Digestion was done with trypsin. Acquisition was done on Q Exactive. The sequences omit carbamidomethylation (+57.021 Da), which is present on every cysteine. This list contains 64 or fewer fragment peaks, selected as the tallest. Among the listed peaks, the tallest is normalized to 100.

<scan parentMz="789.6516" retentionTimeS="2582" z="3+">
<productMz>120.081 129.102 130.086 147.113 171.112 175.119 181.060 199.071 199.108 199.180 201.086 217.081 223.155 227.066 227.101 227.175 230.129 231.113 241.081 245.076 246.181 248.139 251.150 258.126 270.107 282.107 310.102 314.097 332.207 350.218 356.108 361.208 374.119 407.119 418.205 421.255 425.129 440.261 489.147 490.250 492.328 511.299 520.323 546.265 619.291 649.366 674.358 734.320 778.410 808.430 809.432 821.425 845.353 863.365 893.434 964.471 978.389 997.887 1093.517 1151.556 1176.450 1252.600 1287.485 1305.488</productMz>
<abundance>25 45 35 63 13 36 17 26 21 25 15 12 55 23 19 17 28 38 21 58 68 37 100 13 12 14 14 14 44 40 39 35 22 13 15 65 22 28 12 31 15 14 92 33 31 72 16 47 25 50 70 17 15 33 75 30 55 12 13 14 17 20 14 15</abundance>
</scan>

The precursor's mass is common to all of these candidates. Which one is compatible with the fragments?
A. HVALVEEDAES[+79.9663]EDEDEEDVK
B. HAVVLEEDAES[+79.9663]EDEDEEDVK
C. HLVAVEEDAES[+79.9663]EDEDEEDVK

The answer is C. Matched b and y ions by option: 15 for A, 14 for B and 17 for C.

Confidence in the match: almost certain, 99%
Interpreted peaks: 129.102 is y1-H2O | 130.086 is y1-NH3 | 147.113 is y1 | 171.112 is internal VA | 201.086 is internal AE | 217.081 is internal ED-CO | 223.155 is a2 | 227.066 is internal ED-H2O | 245.076 is internal ED | 246.181 is y2 | 251.150 is b2 | 332.207 is b3-H2O | 350.218 is b3 | 356.108 is internal EED-H2O | 361.208 is y3 | 374.119 is internal EED | 421.255 is b4 | 489.147 is internal EDED | 490.250 is y4 | 492.328 is a5 | 520.323 is b5 | 619.291 is y5 | 649.366 is b6 | 734.320 is y6 | 778.410 is b7 | 845.353 is y7-H2O | 863.365 is y7 | 893.434 is b8 | 964.471 is b9 | 978.389 is y8 | 1093.517 is b10 | 1176.450 is y10-H3PO4 | 1305.488 is y11-H3PO4